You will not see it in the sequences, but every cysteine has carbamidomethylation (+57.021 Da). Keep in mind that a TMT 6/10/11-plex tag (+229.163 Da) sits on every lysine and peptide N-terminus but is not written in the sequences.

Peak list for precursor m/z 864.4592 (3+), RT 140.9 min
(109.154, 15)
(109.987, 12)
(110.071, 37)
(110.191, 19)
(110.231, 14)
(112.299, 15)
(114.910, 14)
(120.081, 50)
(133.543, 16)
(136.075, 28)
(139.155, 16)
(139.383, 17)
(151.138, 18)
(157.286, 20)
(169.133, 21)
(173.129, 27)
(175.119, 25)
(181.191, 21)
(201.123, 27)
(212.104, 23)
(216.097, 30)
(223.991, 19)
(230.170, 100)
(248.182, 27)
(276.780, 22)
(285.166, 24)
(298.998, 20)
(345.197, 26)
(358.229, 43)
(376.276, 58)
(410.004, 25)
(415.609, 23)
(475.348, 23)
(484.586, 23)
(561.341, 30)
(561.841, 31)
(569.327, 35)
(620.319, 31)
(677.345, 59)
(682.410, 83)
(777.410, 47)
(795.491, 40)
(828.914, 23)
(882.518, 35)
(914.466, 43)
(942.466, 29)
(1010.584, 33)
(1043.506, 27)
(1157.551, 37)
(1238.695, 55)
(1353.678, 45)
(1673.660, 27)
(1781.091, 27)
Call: QPNIISQLDPVNEHMLNMIR
Confidence: high
Calculated mass: 2590.3563 Da
Explained intensity: 46%
Backbone bonds with an ion: 12 of 19
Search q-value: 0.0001
Order not fixed by the main ion series: P2-N3, L8-D9, P10-V11, M15-I19
Fragment matches: 110.07 [H immonium]; 175.12 [y1]; 230.17 [whole tag]; 358.23 [b1]; 569.33 [b3]; 677.35 [y11++]; 682.41 [b4]; 777.41 [y6]; 795.49 [b5]; 882.52 [b6]; 914.47 [y7]; 1010.58 [b7]; 1043.51 [y8]; 1157.55 [y9]; 1238.70 [b9]; 1353.68 [y11]

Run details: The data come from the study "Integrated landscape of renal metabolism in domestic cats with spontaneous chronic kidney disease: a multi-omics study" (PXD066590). The sample under study is from Felis catus. Recorded for this sample: material: kidney medulla. Proteins were proteolysed with trypsin. The spectra were recorded on Orbitrap Fusion Lumos.